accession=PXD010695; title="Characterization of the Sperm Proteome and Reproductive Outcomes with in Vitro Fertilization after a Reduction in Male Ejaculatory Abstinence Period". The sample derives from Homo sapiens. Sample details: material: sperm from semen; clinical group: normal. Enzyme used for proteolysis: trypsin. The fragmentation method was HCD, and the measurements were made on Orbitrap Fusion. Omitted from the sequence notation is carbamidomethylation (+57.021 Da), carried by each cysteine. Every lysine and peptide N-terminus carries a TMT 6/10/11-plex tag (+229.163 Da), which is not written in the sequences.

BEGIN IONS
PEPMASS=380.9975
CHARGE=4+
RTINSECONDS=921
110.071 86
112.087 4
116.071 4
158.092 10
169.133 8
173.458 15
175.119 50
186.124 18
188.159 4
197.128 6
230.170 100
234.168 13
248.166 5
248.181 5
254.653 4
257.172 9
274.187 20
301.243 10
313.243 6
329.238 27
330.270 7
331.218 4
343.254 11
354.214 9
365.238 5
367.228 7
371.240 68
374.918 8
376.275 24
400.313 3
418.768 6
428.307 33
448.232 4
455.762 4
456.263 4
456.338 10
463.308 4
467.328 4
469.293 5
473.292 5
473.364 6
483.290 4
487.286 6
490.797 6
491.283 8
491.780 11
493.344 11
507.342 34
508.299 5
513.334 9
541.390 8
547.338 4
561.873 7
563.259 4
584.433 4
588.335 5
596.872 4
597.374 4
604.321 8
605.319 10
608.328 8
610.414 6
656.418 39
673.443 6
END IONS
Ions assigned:
110.071,imm. H
112.087,imm. R-NH3
158.092,y1-NH3
169.133,int PV-CO
175.119,y1
186.124,y3^2
197.128,int PV
230.170,whole tag
254.653,y4^2
274.187,y2
301.243,a1
329.238,b1
354.214,y3-NH3
371.240,y3
400.313,a2
428.307,b2
473.292,int DK
490.797,y6^2
507.342,b5^2
508.299,y4
541.390,b3
547.338,y7^2
596.872,y8^2
597.374,y8^2 isotope
656.418,b4
Peptide call: VVIDKHPVR [high, 99%]
PTMs: only the fixed ones | Chemical formula: C64[13C]8H123N17[15N]2O16 | Share of listed intensity explained: 67% | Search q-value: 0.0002 | From protein: CTD nuclear envelope phosphatase 1 (CTDNEP1, O95476) | Neutral mass: 1519.961 Da | Order taken from the database: none